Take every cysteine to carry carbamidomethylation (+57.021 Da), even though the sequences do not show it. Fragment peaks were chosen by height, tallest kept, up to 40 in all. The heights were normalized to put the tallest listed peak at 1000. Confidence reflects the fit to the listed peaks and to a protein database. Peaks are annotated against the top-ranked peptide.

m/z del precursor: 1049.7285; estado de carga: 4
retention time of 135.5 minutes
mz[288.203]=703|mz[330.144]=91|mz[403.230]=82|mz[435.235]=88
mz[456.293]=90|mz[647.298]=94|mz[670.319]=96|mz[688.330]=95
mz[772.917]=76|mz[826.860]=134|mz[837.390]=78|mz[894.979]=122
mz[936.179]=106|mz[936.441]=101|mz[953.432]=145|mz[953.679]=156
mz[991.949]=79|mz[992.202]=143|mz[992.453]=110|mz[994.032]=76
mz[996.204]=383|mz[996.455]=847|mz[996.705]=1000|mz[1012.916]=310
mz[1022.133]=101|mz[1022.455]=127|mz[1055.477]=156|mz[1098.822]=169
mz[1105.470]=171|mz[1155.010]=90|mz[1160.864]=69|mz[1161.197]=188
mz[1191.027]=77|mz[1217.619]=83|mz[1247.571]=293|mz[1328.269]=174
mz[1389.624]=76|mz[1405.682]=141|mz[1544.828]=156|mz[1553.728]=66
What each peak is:
y2 +LR	288.20
y3 +D	403.23
y5 +ED	647.30
y13(2+)	826.86
y16(2+) +PCD	1012.92
y18(2+) +GK	1105.47
y19(2+) +V	1155.01
y27(3+)	1022.13
y29(3+) +MV	1098.82
y31(3+) +SV	1160.86
y36(4+)	996.20
y36(4+) M+1	996.46
y36(4+) M+2	996.71
y31(3+) M+1	1161.20
Match: DVPGSPYSVMVEAAEAVNAVGKPCDCCLPGRFDEDDLR (probable)
Modifications: only the fixed ones
Chemical formula: C176H275N49O62S4
Theoretical neutral mass: 4194.8755 Da
Error: +2.2 ppm
Explained intensity: 59%
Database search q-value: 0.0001
Protein match: Calponin-homology (CH) domain-containing protein (NEMVEDRAFT_v1g239614, A7RNL3)
Neutral mass: 4194.885 Da

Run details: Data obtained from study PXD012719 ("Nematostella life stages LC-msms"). Organism of origin: Nematostella vectensis. Peptides were generated by digestion with trypsin. MS instrument: Q Exactive | fragmentation: HCD.